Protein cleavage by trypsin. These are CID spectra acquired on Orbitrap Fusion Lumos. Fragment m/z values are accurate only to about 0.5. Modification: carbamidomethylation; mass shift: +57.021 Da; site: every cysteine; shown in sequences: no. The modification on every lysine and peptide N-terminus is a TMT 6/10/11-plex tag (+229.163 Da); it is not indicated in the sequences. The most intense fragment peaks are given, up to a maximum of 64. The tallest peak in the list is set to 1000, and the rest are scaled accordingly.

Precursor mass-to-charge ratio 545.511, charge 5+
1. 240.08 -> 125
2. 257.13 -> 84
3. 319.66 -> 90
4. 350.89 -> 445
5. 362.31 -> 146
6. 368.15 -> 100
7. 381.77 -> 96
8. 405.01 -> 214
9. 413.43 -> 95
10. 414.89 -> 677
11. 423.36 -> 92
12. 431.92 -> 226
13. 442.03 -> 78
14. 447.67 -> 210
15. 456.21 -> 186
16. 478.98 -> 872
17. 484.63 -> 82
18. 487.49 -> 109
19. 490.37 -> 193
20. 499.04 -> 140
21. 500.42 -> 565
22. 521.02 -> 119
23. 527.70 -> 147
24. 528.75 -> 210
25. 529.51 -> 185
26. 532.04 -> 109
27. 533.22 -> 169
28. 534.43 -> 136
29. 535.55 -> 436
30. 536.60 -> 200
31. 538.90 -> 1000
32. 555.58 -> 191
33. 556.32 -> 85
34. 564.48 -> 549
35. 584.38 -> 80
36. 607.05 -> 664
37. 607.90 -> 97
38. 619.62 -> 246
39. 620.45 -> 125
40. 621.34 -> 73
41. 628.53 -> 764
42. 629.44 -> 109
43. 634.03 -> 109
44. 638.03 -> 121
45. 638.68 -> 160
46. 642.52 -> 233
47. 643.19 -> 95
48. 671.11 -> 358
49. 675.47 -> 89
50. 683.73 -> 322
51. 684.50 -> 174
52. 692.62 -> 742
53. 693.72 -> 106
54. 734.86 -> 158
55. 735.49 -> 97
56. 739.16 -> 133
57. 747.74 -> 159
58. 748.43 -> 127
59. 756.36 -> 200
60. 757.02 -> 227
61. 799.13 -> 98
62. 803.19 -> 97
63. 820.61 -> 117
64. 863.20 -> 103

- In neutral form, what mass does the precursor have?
  It is 2722.519 Da, since (m/z − 1.00728) × 5 gives that value.

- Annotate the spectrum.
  [(478.98, "b(4)^2"), (628.53, "y(8)^2"), (692.62, "y(9)^2"), (414.89, "b(3)^2"), (607.05, "b(6)^2"), (500.42, "y(6)^2"), (564.48, "y(7)^2"), (350.89, "b(2)^2"), (671.11, "b(7)^2"), (756.36, "y(10)^2"), (734.86, "b(8)^2"), (820.61, "y(11)^2"), (863.20, "b(10)^2"), (799.13, "b(9)^2")]

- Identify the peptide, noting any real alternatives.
  LKQQQQQQQQHSENKR
Assignment confidence: 0.99

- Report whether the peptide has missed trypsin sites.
  Missed cleavage count: 2; located after K2 and K15.